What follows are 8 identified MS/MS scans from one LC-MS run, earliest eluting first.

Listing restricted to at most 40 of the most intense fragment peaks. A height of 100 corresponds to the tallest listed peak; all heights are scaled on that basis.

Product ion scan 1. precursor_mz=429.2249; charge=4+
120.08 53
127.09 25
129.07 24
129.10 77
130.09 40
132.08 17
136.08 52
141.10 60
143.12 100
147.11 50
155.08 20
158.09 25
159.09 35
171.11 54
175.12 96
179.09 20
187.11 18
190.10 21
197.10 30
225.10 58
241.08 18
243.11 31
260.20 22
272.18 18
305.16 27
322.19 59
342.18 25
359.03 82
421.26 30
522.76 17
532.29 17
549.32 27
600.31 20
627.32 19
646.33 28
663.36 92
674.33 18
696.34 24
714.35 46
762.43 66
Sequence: TNDRAAVSHVNQVFR 90%
Ion assignments: 120.08 = imm F, 158.09 = y1-NH3, 175.12 = y1, 305.16 = y2-NH3, 322.19 = y2, 342.18 = internal-VNQ, 421.26 = y3, 532.29 = y4-NH3, 549.32 = y4, 646.33 = y5-NH3, 663.36 = y5, 762.43 = y6

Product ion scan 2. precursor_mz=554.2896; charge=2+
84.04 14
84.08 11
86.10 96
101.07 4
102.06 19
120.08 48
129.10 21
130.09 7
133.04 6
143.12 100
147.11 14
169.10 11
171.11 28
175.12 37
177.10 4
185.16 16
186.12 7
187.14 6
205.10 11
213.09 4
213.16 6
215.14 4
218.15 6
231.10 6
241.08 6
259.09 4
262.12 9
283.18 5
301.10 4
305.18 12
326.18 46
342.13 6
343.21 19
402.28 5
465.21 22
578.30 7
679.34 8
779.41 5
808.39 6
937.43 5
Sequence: FGGVASDEVVK 90%
Ion assignments: 84.04 = imm E-H2O, 84.08 = imm K-NH3, 102.06 = imm E, 120.08 = imm F, 129.10 = y1-H2O, 130.09 = y1-NH3, 147.11 = y1, 177.10 = a2, 205.10 = b2, 262.12 = b3

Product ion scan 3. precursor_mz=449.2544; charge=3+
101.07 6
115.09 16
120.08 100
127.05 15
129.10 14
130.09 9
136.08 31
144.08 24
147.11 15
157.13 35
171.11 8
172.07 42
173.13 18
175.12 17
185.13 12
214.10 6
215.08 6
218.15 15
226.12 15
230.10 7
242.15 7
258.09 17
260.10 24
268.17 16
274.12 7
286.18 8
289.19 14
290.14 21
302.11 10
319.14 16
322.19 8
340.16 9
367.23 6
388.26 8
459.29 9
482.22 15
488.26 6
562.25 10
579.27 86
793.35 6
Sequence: ALTVPQNYAVAAK 99%
Ion assignments: 101.07 = imm Q, 129.10 = y1-H2O, 130.09 = y1-NH3, 136.08 = imm Y, 147.11 = y1, 157.13 = a2, 185.13 = b2, 218.15 = y2, 242.15 = internal-AVA, 268.17 = b3-H2O, 286.18 = b3, 289.19 = y3, 340.16 = internal-PQN, 367.23 = b4-H2O, 388.26 = y4, 459.29 = y5

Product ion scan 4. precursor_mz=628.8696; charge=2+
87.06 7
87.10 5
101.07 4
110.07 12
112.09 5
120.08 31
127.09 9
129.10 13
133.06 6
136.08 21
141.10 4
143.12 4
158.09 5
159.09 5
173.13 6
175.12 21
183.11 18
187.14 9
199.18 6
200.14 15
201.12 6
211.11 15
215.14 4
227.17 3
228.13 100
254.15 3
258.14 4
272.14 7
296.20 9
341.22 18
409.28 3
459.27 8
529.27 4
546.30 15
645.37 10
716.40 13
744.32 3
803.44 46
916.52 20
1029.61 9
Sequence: LNLLSAVSGLNR 99%
Ion assignments: 87.06 = imm N, 112.09 = imm R-NH3, 158.09 = y1-NH3, 173.13 = internal-LS-CO, 175.12 = y1, 183.11 = internal-LS-H2O, 199.18 = internal-LL-CO, 200.14 = a2, 201.12 = internal-LS, 211.11 = b2-NH3, 227.17 = internal-LL, 228.13 = b2, 258.14 = internal-SAV, 272.14 = y2-NH3, 341.22 = b3, 459.27 = y4, 529.27 = y5-NH3, 546.30 = y5, 645.37 = y6, 716.40 = y7, 803.44 = y8, 916.52 = y9, 1029.61 = y10

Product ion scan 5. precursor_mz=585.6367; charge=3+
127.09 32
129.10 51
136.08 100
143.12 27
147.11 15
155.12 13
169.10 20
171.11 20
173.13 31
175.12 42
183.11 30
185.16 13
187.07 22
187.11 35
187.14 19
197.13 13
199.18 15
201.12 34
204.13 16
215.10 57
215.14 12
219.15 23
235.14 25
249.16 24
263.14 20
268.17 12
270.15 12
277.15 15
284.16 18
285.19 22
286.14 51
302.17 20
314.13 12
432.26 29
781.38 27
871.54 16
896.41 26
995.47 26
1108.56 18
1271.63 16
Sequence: VDAVVYLVDAYDKER 99%
Ion assignments: 136.08 = imm Y, 143.12 = internal-AV-CO, 171.11 = internal-AV, 175.12 = y1, 187.07 = internal-DA, 187.11 = a2, 215.10 = b2, 235.14 = internal-VY-CO, 249.16 = internal-YL-CO, 263.14 = internal-VY, 277.15 = internal-YL, 286.14 = b3, 432.26 = y3, 781.38 = y6, 896.41 = y7, 995.47 = y8, 1108.56 = y9, 1271.63 = y10

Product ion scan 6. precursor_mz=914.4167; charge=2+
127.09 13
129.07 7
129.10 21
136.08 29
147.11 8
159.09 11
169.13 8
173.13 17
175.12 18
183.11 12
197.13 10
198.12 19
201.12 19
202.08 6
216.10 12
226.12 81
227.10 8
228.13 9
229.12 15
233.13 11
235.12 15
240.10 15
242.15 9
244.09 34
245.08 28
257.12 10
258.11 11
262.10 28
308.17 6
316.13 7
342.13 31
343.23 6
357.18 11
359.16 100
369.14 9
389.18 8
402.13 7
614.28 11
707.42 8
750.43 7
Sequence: DLQQEINDGDVEIPQD 90%
Ion assignments: 201.12 = a2, 229.12 = b2, 244.09 = y2-H2O, 245.08 = y2-NH3, 262.10 = y2, 342.13 = y3-NH3, 357.18 = b3, 359.16 = y3, 402.13 = internal-NDGD, 614.28 = b5

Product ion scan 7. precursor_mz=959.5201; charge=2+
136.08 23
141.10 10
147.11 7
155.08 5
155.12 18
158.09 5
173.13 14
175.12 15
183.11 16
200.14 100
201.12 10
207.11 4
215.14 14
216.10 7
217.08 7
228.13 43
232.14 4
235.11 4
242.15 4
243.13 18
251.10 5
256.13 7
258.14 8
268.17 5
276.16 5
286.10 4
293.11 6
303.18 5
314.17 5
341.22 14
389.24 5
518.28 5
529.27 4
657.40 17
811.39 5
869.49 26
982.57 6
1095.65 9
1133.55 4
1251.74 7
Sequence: SISESYGVLIPDQGIALR 90%
Ion assignments: 136.08 = imm Y, 158.09 = y1-NH3, 173.13 = a2, 175.12 = y1, 183.11 = b2-H2O, 201.12 = b2, 242.15 = internal-GIA, 657.40 = y6, 869.49 = y8, 982.57 = y9, 1095.65 = y10, 1251.74 = y12

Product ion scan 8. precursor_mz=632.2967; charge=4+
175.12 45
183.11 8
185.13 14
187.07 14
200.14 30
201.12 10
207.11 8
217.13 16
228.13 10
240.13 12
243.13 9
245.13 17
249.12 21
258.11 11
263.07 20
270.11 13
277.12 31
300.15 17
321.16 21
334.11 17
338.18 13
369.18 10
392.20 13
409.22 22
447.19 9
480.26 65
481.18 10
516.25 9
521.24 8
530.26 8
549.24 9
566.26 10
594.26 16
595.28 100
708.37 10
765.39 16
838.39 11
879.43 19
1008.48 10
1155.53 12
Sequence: IADM(+15.99)FPFFEGTVFENGIDAAYR 99%
Ion assignments: 175.12 = y1, 183.11 = internal-TV-H2O, 185.13 = b2, 187.07 = internal-AD, 201.12 = internal-TV, 217.13 = internal-FP-CO, 245.13 = internal-FP, 249.12 = internal-FE-CO, 258.11 = internal-DAA, 263.07 = internal-DM(+15.99), 277.12 = internal-FE, 300.15 = b3, 321.16 = y2-NH3, 334.11 = internal-ADM(+15.99), 338.18 = y2, 392.20 = y3-NH3, 409.22 = y3, 447.19 = b4, 480.26 = y4, 481.18 = internal-ADM(+15.99)F, 521.24 = internal-PFFE, 530.26 = b5-CH4SO, 566.26 = a5, 594.26 = b5, 595.28 = y5, 708.37 = y6, 765.39 = y7, 838.39 = b7, 879.43 = y8, 1008.48 = y9, 1155.53 = y10

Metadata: For digestion, trypsin was used. The experiment used HCD for fragmentation.